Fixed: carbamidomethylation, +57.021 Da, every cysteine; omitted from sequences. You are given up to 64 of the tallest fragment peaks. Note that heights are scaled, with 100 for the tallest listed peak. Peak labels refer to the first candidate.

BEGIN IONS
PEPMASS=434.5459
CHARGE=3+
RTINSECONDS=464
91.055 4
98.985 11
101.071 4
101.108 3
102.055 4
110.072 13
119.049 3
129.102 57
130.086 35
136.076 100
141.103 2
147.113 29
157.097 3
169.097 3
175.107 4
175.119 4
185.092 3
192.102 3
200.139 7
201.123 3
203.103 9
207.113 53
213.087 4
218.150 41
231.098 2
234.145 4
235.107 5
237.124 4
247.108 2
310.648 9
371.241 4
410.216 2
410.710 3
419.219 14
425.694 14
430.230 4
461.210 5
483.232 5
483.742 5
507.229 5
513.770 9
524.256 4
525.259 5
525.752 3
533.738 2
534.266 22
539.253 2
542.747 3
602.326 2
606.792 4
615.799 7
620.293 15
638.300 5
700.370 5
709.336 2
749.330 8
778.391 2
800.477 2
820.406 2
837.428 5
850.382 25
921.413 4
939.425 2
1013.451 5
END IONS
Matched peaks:
* 147.113 = y(1) +K
* 218.150 = y(2) +A
* 430.230 = y(4) +PD
* 700.370 = y(6) +RN
* 837.428 = y(7) +H
* 419.219 = y(7) 2+
* 483.742 = y(8) 2+ +E
* 534.266 = y(9) 2+ +T
* 615.799 = y(10) 2+ +Y
* 235.107 = b(2) +AY
* 542.747 = b(9) 2+
* 129.102 = y(1)-H2O
* 130.086 = y(1)-NH3
* 200.139 = y(2)-H2O
* 201.123 = y(2)-NH3
* 820.406 = y(7)-NH3
* 410.216 = y(7)-H2O 2+
* 410.710 = y(7)-NH3 2+
* 525.259 = y(9)-H2O 2+
* 525.752 = y(9)-NH3 2+
* 606.792 = y(10)-H2O 2+
* 533.738 = b(9)-H2O 2+
* 207.113 = a(2)
* 185.092 = PD-CO internal
* 203.103 = TE-CO internal
* 213.087 = PD internal
* 231.098 = TE internal
* 483.232 = RNPD internal
* 524.256 = TEHR internal
* 101.108 = imm(K)
* 102.055 = imm(E)
* 110.072 = imm(H)
* 136.076 = imm(Y)
Match: AYTEHRNPDAK
Probability correct: 99%
Modified residues: none | Mass error: -0.1 ppm | Cleavages seen: 8 of 10 | Protein: KMO (MEDL_57438, A0A8S3UJH0) | Taxon: Mytilus edulis | Measured neutral mass: 1300.616 Da | Residues the ladder does not order: R6-N7, P8-D9

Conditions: This sample is of Mytilus edulis origin. Sample conditions: material: digestive gland mitochondria; extract: phosphoprotein enrichment; treatment: normoxic control. The digestion used trypsin. The spectra were recorded on Q Exactive.